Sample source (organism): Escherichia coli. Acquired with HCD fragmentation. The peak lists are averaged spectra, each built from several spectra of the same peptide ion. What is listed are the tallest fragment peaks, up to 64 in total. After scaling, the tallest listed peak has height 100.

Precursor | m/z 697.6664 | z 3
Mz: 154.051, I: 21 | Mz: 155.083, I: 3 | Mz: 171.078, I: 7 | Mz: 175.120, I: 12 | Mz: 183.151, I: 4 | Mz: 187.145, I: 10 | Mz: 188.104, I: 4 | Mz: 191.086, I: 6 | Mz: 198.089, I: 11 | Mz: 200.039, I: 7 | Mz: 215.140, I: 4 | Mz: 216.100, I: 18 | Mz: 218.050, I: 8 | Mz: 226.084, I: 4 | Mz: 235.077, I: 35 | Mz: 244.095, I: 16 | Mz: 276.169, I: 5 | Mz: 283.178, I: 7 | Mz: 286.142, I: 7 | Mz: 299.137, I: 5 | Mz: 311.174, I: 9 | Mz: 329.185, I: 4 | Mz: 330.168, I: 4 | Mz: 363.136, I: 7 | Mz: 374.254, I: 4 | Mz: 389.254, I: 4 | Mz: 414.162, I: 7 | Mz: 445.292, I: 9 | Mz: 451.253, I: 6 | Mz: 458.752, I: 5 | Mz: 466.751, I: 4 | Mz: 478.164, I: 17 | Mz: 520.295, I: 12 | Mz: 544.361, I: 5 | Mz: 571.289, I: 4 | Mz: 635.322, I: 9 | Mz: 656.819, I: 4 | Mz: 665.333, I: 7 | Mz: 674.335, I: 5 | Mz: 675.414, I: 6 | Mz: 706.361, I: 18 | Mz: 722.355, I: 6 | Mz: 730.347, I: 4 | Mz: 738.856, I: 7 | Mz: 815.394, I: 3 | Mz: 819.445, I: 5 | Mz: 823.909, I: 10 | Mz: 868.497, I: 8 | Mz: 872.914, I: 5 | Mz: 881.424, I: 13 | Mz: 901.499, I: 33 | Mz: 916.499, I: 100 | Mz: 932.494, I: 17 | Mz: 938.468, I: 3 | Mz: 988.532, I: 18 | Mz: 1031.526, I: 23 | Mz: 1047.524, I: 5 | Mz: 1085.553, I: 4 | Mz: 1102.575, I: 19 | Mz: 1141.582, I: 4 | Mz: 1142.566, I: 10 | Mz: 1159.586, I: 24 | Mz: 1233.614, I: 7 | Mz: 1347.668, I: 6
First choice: ATID[Carboxy]GLENMNSPEMVAAKR - 0.99
Chemical formula: C85H143N25O32S2 | Calculated monoisotopic mass: 2089.9772 Da | Intensity explained: 25% | Cleavages seen: 11 of 18 | From protein: Small ribosomal subunit protein uS5 (rpsE, P0A7W1) | Residues: 139-157 | Protein's organism: Escherichia coli
Identified fragments:
mz,ion
175.120,y1
374.254,y3
445.292,y4
544.361,y5
901.499,y8
451.253,y8^2+
988.532,y9
1102.575,y10
1233.614,y11
1347.668,y12
674.335,y12^2+
738.856,y13^2+
823.909,y15^2+
1085.553,y10-17
665.333,y12-18^2+
730.347,y13-17^2+
815.394,y15-17^2+
155.083,b2-18
299.137,int NSP